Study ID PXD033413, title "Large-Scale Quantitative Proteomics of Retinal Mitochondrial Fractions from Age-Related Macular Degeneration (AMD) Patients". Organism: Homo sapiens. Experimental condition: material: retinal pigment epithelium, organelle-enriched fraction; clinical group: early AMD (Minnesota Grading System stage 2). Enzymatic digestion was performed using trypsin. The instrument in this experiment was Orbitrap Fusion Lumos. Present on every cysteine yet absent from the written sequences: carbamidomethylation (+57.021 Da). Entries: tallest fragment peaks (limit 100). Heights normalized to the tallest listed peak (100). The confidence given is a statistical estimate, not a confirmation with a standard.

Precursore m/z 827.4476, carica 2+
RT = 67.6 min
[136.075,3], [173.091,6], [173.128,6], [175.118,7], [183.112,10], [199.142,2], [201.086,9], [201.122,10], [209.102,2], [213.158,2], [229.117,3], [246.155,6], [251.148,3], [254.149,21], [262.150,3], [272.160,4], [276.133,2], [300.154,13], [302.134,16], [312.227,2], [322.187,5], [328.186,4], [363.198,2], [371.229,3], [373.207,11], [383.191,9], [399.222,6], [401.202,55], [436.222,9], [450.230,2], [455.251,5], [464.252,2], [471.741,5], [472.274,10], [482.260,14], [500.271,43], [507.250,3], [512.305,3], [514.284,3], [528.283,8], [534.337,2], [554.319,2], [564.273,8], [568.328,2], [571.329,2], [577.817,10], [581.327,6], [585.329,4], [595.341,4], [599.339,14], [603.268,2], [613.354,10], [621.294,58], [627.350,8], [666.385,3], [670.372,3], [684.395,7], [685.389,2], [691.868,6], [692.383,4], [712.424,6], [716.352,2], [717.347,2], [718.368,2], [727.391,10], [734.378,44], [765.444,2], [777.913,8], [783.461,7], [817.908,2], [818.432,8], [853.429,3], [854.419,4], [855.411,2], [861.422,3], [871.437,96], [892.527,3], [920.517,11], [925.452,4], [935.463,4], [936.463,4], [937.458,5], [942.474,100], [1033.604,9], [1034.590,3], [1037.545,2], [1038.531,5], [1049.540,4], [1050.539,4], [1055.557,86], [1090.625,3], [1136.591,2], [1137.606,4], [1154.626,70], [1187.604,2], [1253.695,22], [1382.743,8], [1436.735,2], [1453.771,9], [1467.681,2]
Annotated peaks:
m/z 175.118: y1 +R
m/z 262.150: y2 +S
m/z 363.198: y3 +T
m/z 450.230: y4 +S
m/z 507.250: y5 +G
m/z 564.273: y6 +G
m/z 621.294: y7 +G
m/z 734.378: y8 +L
m/z 871.437: y9 +H
m/z 436.222: y9^2
m/z 942.474: y10 +A
m/z 471.741: y10^2
m/z 1055.557: y11 +L
m/z 528.283: y11^2
m/z 1154.626: y12 +V
m/z 577.817: y12^2
m/z 1253.695: y13 +V
m/z 627.350: y13^2
m/z 1382.743: y14 +E
m/z 691.868: y14^2
m/z 1453.771: y15 +A
m/z 727.391: y15^2
m/z 777.913: y16^2 +T
m/z 201.122: b2 +VT
m/z 272.160: b3 +A
m/z 401.202: b4 +E
m/z 500.271: b5 +V
m/z 599.339: b6 +V
m/z 712.424: b7 +L
m/z 783.461: b8 +A
m/z 920.517: b9 +H
m/z 1033.604: b10 +L
m/z 1090.625: b11 +G
m/z 717.347: y8-NH3
m/z 853.429: y9-H2O
m/z 925.452: y10-NH3
m/z 1037.545: y11-H2O
m/z 1038.531: y11-NH3
m/z 1137.606: y12-NH3
m/z 1436.735: y15-NH3
m/z 183.112: b2-H2O
m/z 254.149: b3-H2O
m/z 383.191: b4-H2O
m/z 482.260: b5-H2O
m/z 581.327: b6-H2O
m/z 765.444: b8-H2O
m/z 173.128: a2
m/z 373.207: a4
m/z 472.274: a5
m/z 892.527: a9
m/z 173.091: internal TA
m/z 199.142: internal VV
m/z 201.086: internal AE
m/z 209.102: internal AH
m/z 213.158: internal VL
m/z 229.117: internal EV
m/z 251.148: internal HL
m/z 300.154: internal AEV
m/z 302.134: internal TAE
m/z 312.227: internal VVL
m/z 322.187: internal LAH
m/z 328.186: internal EVV
m/z 399.222: internal AEVV
Putative IDs:
1) VTAEVVLAHLGGGSTSR - 99%
Mods: none
Molecular formula: C70H120N22O24
Calculated mass: 1652.8846 Da
Precursor mass error: -2.4 ppm
Intensity explained: 88%
Cleavages seen: 16 of 16
Source protein: Dolichyl-diphosphooligosaccharide--protein glycosyltransferase subunit 1 (RPN1, P04843)
Location: 49-65
Taxon: Homo sapiens
Precursor neutral mass: 1652.881 Da